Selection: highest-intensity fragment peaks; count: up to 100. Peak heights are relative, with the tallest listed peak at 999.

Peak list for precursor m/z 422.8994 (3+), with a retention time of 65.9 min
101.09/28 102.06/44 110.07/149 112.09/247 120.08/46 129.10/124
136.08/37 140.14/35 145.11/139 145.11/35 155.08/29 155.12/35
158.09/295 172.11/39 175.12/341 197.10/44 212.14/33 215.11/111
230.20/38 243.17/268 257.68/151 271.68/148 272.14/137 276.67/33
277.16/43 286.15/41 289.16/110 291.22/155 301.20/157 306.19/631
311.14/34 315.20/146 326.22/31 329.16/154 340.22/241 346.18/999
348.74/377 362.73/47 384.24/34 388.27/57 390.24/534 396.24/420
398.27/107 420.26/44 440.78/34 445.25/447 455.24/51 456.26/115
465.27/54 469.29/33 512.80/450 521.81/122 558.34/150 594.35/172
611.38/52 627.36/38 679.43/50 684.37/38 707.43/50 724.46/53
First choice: [iTRAQ4plex]-LARGS[Phospho]LVGGGR
Confidence: high, 99%
Also possible: nothing close
Monoisotopic mass: 1265.6727 Da
Precursor mass error: +2.9 ppm
Share of listed intensity explained: 58%
Cleavages seen: 7 of 10
Measured neutral mass: 1265.676 Da
Interpreted peaks: imm. R-NH3 at 112.09 | tag ion at 145.11 | y1-NH3 at 158.09 | y1 at 175.12 | y2-NH3 at 215.11 | a1 at 230.20 | b3(2+) at 243.17 | b4(2+) at 271.68 | y3-NH3 at 272.14 | y3 at 289.16 | b5-H3PO4(2+) at 306.19 | y4-NH3 at 329.16 | y4 at 346.18 | b6-H3PO4(2+) at 362.73 | prec-H3PO4(3+) at 390.24 | b8-H3PO4(2+) at 440.78 | y5 at 445.25 | y10-H3PO4(2+) at 456.26 | b9-H3PO4(2+) at 469.29 | y6 at 558.34 | b5-H3PO4 at 611.38 | y7-H3PO4 at 627.36 | y8-H3PO4 at 684.37 | b6-H3PO4 at 724.46

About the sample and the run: In terms of species, the sample is from Mus musculus. Sample details: material: primary astrocytes; extract: singly phosphorylated peptides; fraction: 2. Protease: trypsin. The mass spectrometer used for acquisition was Q Exactive.